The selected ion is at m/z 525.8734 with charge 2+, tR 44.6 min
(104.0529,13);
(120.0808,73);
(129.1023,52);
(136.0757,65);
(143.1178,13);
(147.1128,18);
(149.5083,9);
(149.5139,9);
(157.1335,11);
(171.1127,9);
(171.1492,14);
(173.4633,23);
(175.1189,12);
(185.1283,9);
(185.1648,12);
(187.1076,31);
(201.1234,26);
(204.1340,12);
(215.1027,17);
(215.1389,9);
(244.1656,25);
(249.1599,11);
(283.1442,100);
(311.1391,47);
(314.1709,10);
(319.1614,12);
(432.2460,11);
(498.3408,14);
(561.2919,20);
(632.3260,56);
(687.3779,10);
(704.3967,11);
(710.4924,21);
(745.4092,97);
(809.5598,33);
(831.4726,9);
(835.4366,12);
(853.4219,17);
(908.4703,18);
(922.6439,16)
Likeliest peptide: KLVIVPILR, 90%
Mods: none
Molecular formula: C51H95N13O10
Precursor mass error: -0.2 ppm
Matched intensity: 10%
Precursor neutral mass: 1049.732 Da
Order not fixed by the main ion series: I4-V5, P6-L8
Ions assigned:
(104.0529,13) [unknown];
(120.0808,73) [unknown];
(129.1023,52) [unknown];
(136.0757,65) [unknown];
(143.1178,13) [unknown];
(147.1128,18) [unknown];
(149.5083,9) [unknown];
(149.5139,9) [unknown];
(157.1335,11) [unknown];
(171.1127,9) [unknown];
(171.1492,14) [unknown];
(173.4633,23) [unknown];
(175.1189,12) [y1];
(185.1283,9) [unknown];
(185.1648,12) [unknown];
(187.1076,31) [unknown];
(201.1234,26) [unknown];
(204.1340,12) [unknown];
(215.1027,17) [unknown];
(215.1389,9) [unknown];
(244.1656,25) [unknown];
(249.1599,11) [unknown];
(283.1442,100) [unknown];
(311.1391,47) [unknown];
(314.1709,10) [unknown];
(319.1614,12) [unknown];
(432.2460,11) [unknown];
(498.3408,14) [y4];
(561.2919,20) [unknown];
(632.3260,56) [unknown];
(687.3779,10) [unknown];
(704.3967,11) [unknown];
(710.4924,21) [y6];
(745.4092,97) [unknown];
(809.5598,33) [y7];
(831.4726,9) [unknown];
(835.4366,12) [unknown];
(853.4219,17) [unknown];
(908.4703,18) [unknown];
(922.6439,16) [y8]

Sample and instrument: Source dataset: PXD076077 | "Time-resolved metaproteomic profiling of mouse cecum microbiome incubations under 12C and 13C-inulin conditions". Cecal microbial cells incubated anaerobically at 37 °C in 10-fold diluted Gifu medium with 4 g/l inulin or U-13C-inulin; proteins trypsin-digested; label-free DDA LC-MS/MS on Orbitrap Fusion. Digestion of the proteins employed trypsin. The peptide ions were fragmented by HCD; the mass spectrometer was Orbitrap Fusion.